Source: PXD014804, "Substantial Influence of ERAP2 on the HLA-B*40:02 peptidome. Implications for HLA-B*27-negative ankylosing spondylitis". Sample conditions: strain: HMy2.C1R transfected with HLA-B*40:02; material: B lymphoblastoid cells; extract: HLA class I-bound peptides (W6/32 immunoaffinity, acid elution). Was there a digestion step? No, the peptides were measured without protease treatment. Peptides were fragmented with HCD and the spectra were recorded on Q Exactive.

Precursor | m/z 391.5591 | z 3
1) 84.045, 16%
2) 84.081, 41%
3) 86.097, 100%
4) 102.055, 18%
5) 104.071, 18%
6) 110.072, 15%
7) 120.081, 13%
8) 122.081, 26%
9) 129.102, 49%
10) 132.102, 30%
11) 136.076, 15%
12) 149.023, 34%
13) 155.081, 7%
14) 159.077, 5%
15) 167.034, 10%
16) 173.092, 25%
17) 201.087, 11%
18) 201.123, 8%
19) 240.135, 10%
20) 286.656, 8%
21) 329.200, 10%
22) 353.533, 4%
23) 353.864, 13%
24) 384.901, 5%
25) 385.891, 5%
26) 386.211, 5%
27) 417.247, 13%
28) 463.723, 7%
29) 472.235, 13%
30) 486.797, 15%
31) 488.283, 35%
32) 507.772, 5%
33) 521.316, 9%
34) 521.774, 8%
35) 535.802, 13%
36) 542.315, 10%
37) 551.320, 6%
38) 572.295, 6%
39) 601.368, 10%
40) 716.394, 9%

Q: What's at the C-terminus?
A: L/I = leucine or isoleucine.

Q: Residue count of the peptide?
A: It has 10 residues.

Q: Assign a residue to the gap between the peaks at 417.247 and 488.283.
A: The interval measures 71.036 and matches alanine (A), residue mass 71.037.

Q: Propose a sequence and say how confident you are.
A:
1. AEKKDIAERL [confident]

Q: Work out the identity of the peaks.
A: 86.097 immonium L/I | 84.081 immonium K-NH3 | 488.283 y4 | 132.102 y1 | 173.092 a2 | 102.055 immonium E | 84.045 immonium E-H2O | 486.797 y8++ | 417.247 y3 | 201.087 b2 | 542.315 y9-H2O++ | 601.368 y5 | 716.394 y6 | 286.656 b5++ | 551.320 y9++

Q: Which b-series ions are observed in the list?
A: b2 and b5.